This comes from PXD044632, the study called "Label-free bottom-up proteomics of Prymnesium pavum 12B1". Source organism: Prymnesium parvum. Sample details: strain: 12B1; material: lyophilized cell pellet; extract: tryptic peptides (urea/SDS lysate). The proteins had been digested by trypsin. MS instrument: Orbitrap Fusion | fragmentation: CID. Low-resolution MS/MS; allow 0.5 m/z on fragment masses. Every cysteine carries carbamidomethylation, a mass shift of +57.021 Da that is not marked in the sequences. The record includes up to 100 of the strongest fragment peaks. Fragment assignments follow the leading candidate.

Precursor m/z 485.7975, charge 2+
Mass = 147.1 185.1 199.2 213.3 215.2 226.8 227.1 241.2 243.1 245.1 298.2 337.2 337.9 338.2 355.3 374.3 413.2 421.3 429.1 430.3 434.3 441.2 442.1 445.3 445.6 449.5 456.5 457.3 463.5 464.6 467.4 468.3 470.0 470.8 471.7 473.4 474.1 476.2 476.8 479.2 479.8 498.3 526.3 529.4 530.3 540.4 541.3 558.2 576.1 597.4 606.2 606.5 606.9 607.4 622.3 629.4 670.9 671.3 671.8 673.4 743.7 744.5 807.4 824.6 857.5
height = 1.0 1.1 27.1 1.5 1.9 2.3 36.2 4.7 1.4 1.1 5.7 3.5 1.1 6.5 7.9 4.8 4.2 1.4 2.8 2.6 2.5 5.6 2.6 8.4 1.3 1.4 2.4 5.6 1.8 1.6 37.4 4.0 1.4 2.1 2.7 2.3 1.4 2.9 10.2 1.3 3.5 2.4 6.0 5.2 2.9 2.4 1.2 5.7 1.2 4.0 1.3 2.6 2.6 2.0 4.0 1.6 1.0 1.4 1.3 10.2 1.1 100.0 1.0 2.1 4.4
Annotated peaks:
* 199.2 = a2
* 227.1 = b2
* 298.2 = b3
* 337.2 = y6++
* 374.3 = y3
* 413.2 = b4
* 445.3 = y4
* 476.8 = parent-H2O++
* 526.3 = b5
* 540.4 = y5-H2O
* 597.4 = b6
* 673.4 = y6
* 744.5 = y7
* 824.6 = b8
* 857.5 = y8
Potential peptides:
- LLADIANLK - 99%
Mass error: -5.6 ppm; Bonds covered: 7 of 8; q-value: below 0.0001; Protein match: Protein kinase domain-containing protein (AB1Y20_004822, A0AB34IY53); Species: Prymnesium parvum